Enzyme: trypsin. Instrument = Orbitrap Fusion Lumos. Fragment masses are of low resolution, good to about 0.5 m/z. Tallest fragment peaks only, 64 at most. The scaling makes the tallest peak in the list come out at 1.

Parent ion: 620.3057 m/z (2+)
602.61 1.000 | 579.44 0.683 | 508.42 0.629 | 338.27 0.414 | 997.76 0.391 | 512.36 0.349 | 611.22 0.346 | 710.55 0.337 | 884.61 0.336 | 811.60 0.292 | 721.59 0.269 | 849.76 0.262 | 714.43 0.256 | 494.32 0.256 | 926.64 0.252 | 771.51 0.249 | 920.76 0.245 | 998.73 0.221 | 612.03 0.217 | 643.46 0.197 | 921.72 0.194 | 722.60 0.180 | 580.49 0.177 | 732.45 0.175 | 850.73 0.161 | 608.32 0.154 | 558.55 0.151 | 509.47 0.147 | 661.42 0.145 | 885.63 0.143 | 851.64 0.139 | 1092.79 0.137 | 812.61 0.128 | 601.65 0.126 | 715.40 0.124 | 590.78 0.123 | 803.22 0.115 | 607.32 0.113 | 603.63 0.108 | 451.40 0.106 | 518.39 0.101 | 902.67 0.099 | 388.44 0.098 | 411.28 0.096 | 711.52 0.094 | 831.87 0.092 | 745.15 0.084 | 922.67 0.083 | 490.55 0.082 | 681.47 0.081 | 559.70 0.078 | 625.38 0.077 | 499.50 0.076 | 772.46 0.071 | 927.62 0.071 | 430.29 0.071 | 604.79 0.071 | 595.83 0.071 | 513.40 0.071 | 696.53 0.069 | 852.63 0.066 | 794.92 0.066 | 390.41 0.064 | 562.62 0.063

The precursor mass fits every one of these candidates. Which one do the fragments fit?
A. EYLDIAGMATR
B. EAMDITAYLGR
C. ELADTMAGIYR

Candidate C. The b and y ion matches total 0 for A, 4 for B and 12 for C.

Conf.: 0.99
Peak labels:
  579.44 y5+
  508.42 y4+
  338.27 y2+
  997.76 y9+
  512.36 b5-H2O+
  611.22 precursor-H2O++
  710.55 y6+
  884.61 b9-H2O+
  811.60 y7+
  714.43 b7-H2O+
  926.64 y8+
  771.51 b8-H2O+
  998.73 y9+ iso1
  643.46 b6-H2O+
  580.49 y5+ iso1
  732.45 b7+
  509.47 y4+ iso1
  661.42 b6+
  885.63 b9-H2O+ iso1
  812.61 y7+ iso1
  715.40 b7-H2O+ iso1
  451.40 y3+
  902.67 b9+
  411.28 b4-H2O+
  711.52 y6+ iso1
  499.50 y9++
  772.46 b8-H2O+ iso1
  927.62 y8+ iso1